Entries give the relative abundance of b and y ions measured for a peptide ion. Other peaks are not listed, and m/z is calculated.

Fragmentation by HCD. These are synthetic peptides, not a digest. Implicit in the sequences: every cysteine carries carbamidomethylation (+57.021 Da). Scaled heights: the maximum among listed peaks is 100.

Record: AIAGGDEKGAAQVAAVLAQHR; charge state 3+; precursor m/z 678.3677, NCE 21
175.119	13	y1
185.128	42	b2
256.166	16	b3
312.178	17	y2
312.682	9	y5^2
313.187	11	b4
362.217	10	y6^2
370.208	4	b5
397.735	15	y7^2
433.254	20	y8^2
440.236	27	y3
471.238	3	b11^2
482.788	10	y9^2
485.235	4	b6
511.274	63	y4
535.267	48	b12^2
546.817	6	y10^2
584.801	51	b13^2
614.278	5	b7
620.320	66	b14^2
624.358	69	y5
646.365	11	y13^2
655.839	100	b15^2
705.373	63	b16^2
710.413	10	y14^2
723.426	36	y6
761.915	18	b17^2
774.934	10	y15^2
794.463	46	y7
797.433	13	b18^2
799.394	4	b9
860.958	8	y17^2
861.463	6	b19^2
865.500	38	y8
870.432	5	b10
889.469	27	y18^2
924.987	74	y19^2
929.992	8	b20^2
941.469	10	b11
964.569	6	y9
1069.527	13	b12
1168.596	6	b13
1239.633	5	b14
1310.670	3	b15

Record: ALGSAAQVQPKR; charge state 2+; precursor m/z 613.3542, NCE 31
175.119	21	y1
185.128	41	b2
242.150	14	b3
303.214	2	y2
329.182	12	b4
378.230	3	y6^2
400.219	7	b5
400.267	77	y3
413.748	11	y7^2
449.267	15	y8^2
471.256	7	b6
492.783	26	y9^2
521.294	87	y10^2
528.325	49	y4
577.836	27	y11^2
599.315	9	b7
627.394	52	y5
698.383	11	b8
755.452	61	y6
826.489	82	y7
897.526	44	y8
984.559	18	y9
1041.580	100	y10
1051.589	1	b11
1154.664	1	y11

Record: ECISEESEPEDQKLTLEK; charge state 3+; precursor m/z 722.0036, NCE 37
147.113	69	y1
276.155	47	y2
290.081	100	b2
389.239	43	y3
403.165	8	b3
490.197	9	b4
490.287	26	y4
600.827	56	y10^2
603.371	19	y5
619.239	7	b5
708.864	4	y12^2
731.466	13	y6
773.386	6	y13^2
859.525	12	y7
881.423	6	y15^2
974.552	12	y8
1103.594	7	y9
1200.647	60	y10
1329.690	4	y11
1416.722	5	y12

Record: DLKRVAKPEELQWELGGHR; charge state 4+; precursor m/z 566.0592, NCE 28
175.119	38	y1
229.118	16	b2
270.156	23	y5^2
406.261	7	b7^2
426.221	87	y4
427.717	17	y7^2
531.963	19	b13^3
539.305	100	y5
548.288	8	y9^2
574.977	18	b14^3
583.830	10	b10^2
612.672	15	b15^3
640.372	25	b11^2
668.347	30	y6
678.373	92	y17^3
696.373	19	b18^3
704.401	72	b12^2
725.857	18	y12^2
797.441	51	b13^2
861.962	37	b14^2

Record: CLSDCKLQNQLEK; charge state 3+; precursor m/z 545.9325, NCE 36
147.113	100	y1
274.122	32	b2
276.155	32	y2
361.154	21	b3
500.793	23	y8^2
580.808	43	y9^2
631.341	38	y5
681.838	62	y11^2
759.400	56	y6
872.484	78	y7

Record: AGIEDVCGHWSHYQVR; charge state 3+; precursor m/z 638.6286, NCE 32
129.066	6	b2
175.119	23	y1
242.150	20	b3
274.187	5	y2
371.193	4	b4
402.246	12	y3
556.773	18	y8^2
565.309	16	y4
585.284	24	y9^2
585.288	24	b6
665.299	52	y10^2
702.368	28	y5
714.833	33	y11^2
772.347	73	y12^2
789.400	47	y6
836.868	100	y13^2
893.410	4	y14^2
921.921	13	y15^2
975.480	45	y7
1112.538	13	y8
1169.560	11	y9
1329.591	4	y10

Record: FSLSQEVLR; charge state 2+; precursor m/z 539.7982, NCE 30
175.119	14	y1
235.108	38	b2
288.203	13	y2
322.690	2	y5^2
348.192	3	b3
366.206	4	y6^2
387.271	9	y3
422.748	9	y7^2
435.224	4	b4
466.264	4	y8^2
516.314	19	y4
563.282	1	b5
644.373	31	y5
731.405	100	y6
844.489	54	y7
931.521	37	y8

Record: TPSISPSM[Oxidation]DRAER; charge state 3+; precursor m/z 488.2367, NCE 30
175.119	10	y1
199.108	26	b2
266.154	2	y4^2
286.140	7	b3
399.224	3	b4
486.256	2	b5
489.227	67	y8^2
532.743	67	y9^2
589.285	38	y10^2
632.801	100	y11^2
681.328	15	y12^2

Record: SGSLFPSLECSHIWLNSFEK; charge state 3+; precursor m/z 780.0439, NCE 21
145.061	1	b2
147.113	1	y1
232.093	5	b3
276.155	1	y2
345.177	7	b4
492.245	15	b5
589.298	1	b6
624.299	1	y5
708.335	1	b13^2
710.838	1	y11^2
737.383	1	y6
775.359	1	y12^2
789.414	1	b8
831.901	1	y13^2
875.417	3	y14^2
914.938	1	b16^2
923.943	100	y15^2
997.477	26	y16^2
1036.546	1	y8
1054.020	3	y17^2
1097.536	1	y18^2
1173.605	1	y9
1420.668	1	y11

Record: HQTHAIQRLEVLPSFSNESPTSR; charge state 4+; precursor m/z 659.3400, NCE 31
175.119	3	y1
230.629	12	y4^2
262.151	3	y2
266.125	13	b2
274.145	3	y5^2
288.138	1	b5^2
344.680	1	b6^2
363.199	6	y3
367.172	3	b3
395.688	1	y7^2
405.551	3	b10^3
438.574	5	b11^3
460.251	62	y4
476.269	7	b12^3
486.760	2	b8^2
504.231	3	b4
508.620	3	b13^3
537.630	2	b14^3
543.302	2	b9^2
547.283	65	y5
575.268	2	b5
604.781	4	y11^2
607.823	29	b10^2
615.664	2	b16^3
657.357	62	b11^2
676.326	28	y6
688.353	2	b6
696.692	5	b18^3
713.899	100	b12^2
762.426	4	b13^2
775.378	1	y14^2
790.369	24	y7
805.942	36	b14^2
877.401	26	y8
879.476	9	b15^2
922.992	6	b16^2
972.512	1	b8
980.013	5	b17^2
1024.469	4	y9
1044.535	2	b18^2
1111.501	3	y10
1208.554	2	y11
1214.639	1	b10
1313.707	2	b11
1426.791	4	b12

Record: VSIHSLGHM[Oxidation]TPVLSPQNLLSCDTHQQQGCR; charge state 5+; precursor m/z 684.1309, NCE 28
175.119	5	y1
187.108	2	b2
392.171	5	y3
437.251	2	b4
457.206	4	y7^2
459.519	3	y11^3
489.745	3	b9^2
492.594	3	b14^3
497.214	2	y12^3
507.730	8	y8^2
520.230	4	y4
524.283	2	b5
540.269	12	b10^2
565.244	4	y9^2
567.631	2	b16^3
588.795	5	b11^2
605.645	10	b17^3
638.329	32	b12^2
643.340	10	b18^3
645.259	14	y10^2
647.960	20	y16^3
648.288	27	y5
688.775	100	y11^2
694.871	24	b13^2
738.387	45	b14^2
745.317	88	y12^2
776.347	8	y6
801.859	14	y13^2
850.943	12	b16^2
858.881	27	y14^2
907.965	17	b17^2
964.507	6	b18^2
971.436	3	y16^2
1079.530	4	b10